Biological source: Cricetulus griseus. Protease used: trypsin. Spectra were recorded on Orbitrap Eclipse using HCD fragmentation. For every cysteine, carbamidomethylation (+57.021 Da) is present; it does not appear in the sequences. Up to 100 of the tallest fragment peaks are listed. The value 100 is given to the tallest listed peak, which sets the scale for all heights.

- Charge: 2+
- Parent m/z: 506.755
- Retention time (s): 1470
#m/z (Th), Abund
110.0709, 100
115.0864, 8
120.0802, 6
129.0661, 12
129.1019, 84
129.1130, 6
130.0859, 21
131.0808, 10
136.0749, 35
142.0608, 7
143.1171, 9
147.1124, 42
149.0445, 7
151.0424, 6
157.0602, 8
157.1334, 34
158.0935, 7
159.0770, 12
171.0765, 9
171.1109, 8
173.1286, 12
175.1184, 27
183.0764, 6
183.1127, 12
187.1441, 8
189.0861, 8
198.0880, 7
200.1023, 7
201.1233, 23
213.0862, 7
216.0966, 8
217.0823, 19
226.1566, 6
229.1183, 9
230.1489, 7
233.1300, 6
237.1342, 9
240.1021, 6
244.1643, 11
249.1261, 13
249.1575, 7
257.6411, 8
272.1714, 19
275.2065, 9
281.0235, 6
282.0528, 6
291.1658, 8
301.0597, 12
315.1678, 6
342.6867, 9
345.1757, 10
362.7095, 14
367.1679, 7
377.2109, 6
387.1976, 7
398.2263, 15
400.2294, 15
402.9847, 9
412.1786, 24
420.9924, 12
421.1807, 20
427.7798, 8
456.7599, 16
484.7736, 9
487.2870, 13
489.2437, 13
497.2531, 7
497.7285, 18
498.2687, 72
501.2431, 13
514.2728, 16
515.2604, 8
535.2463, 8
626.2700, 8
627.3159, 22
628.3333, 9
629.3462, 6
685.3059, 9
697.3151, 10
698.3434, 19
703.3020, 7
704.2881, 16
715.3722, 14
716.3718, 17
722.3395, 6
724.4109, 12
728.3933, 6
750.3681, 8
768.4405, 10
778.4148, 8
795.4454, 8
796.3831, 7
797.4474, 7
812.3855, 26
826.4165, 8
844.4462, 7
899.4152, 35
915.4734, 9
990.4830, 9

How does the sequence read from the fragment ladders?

The neutral mass of the precursor (m/z 506.755, 2+) is 1011.495 Da.

Stepping through the y ions from the C-terminus, beginning from water plus a proton (19.018):
y1 175.1184: +156.1006 = R
y2 272.1714: +97.0530 = P
y4 498.2687: +226.0973 = a gap that could be E + P
y5 627.3159: +129.0472 = E
y6 698.3434: +71.0275 = A
y7 812.3855: +114.0421 = N
y8 899.4152: +87.0297 = S
Whole peptide (MH+) minus the last y ion: 113.09 = L/I

Reading the b ions from the N-terminus, with a proton (1.007) as the start:
b2 201.1233: +200.1160 = a gap that could be L/I + S, or T + V
b3 315.1678: +114.0445 = N

The steps fix LSNAE<226.0973>PR, where a mass stands for residues that they leave open. Mass does not tell L from I, so L stands for either.

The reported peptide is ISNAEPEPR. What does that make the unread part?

The gap of 226.0973 is PE, calculated 226.095.
Calculated mass 1011.499 Da; observed 1011.495 Da.

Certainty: 0.99
Identified fragments: 498.2687 y4; 899.4152 y8; 175.1184 y1; 812.3855 y7; 201.1233 b2; 627.3159 y5; 272.1714 y2; 698.3434 y6; 173.1286 a2; 183.1127 b2-H2O; 158.0935 y1-NH3; 315.1678 b3; 129.1130 Imm-R